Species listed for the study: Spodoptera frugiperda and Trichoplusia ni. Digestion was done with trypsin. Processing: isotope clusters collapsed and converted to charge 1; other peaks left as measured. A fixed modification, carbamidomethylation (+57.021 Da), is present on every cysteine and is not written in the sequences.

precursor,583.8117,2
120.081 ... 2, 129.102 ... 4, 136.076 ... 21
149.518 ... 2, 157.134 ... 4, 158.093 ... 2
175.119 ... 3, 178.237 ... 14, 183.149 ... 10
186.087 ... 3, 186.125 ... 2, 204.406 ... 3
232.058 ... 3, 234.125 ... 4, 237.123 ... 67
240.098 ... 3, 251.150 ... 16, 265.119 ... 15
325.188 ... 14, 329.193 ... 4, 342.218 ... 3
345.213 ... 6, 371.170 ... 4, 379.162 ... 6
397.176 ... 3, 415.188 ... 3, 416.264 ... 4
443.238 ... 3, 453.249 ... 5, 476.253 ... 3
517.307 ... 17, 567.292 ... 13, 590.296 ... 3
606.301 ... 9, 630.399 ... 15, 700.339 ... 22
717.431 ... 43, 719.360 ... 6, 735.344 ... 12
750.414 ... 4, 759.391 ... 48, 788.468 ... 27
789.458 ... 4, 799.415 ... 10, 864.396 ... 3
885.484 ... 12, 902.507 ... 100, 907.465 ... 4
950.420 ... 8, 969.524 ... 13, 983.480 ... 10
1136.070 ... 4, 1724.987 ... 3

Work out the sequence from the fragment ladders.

Precursor neutral mass is 1165.609 Da (m/z 583.8117, charge state 2+).

The y series goes from the C-terminus, and its starting value is water plus a proton (19.018):
y1 175.119: +156.101 = R
y3 416.264: +241.145 = a mass that would fit L/I + Q
y4 517.307: +101.043 = T
y5 630.399: +113.092 = L/I
y6 717.431: +87.032 = S
y7 788.468: +71.037 = A
y8 902.507: +114.039 = N
Going from the last y ion to the whole peptide (MH+): 264.11 = a mass that would fit T + Y

b ions read from the N-terminal end; the starting point is a proton (1.007):
b2 265.119: +264.112 = a mass that would fit T + Y
b3 379.162: +114.043 = N

Combined: [264.112]NASLT[241.145]R. These steps give only the mass of each gap. Leu and Ile weigh the same, so both are written L.

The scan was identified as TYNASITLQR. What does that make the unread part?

The gap of 264.112 is TY, calculated 264.111.
The gap of 241.145 is LQ, calculated 241.143.
The peptide's calculated mass is 1165.609 Da.

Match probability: 99%
Peak annotations: y1 (175.12) | y3 (416.26) | y4 (517.31) | y5 (630.40) | y6 (717.43) | y7 (788.47) | y8 (902.51) | b2 (265.12) | b3 (379.16) | y1-NH3 (158.09) | y8-NH3 (885.48) | a2 (237.12) | internal NA (186.09) | imm(Y) (136.08)